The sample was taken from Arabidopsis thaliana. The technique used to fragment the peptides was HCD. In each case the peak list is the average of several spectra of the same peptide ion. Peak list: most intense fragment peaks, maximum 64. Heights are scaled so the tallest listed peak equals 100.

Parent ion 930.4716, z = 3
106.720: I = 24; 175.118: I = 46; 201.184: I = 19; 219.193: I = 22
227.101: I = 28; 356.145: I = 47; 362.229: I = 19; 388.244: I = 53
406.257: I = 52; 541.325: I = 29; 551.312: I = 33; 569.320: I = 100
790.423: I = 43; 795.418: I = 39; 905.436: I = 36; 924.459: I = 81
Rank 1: (+304.21)-TYPEEM(+15.99)IQTGISTIDVMNSIAR (confidence 90%)
Modifications: an iTRAQ 8-plex tag on the N-terminus and oxidation on M6
Formula: C112[13C]7H197N30[15N]O41S2
Explained intensity: 80%
Bonds covered: 7 of 21
Order not fixed by the main ion series: P3-E4, M6-I14, V16-A21
Ion assignments: 175.12 y1; 227.10 internal PE; 356.15 internal PEE; 406.26 b1; 541.33 a2; 551.31 b2-H2O; 569.32 b2; 790.42 y7; 795.42 b4; 905.44 y8; 924.46 b5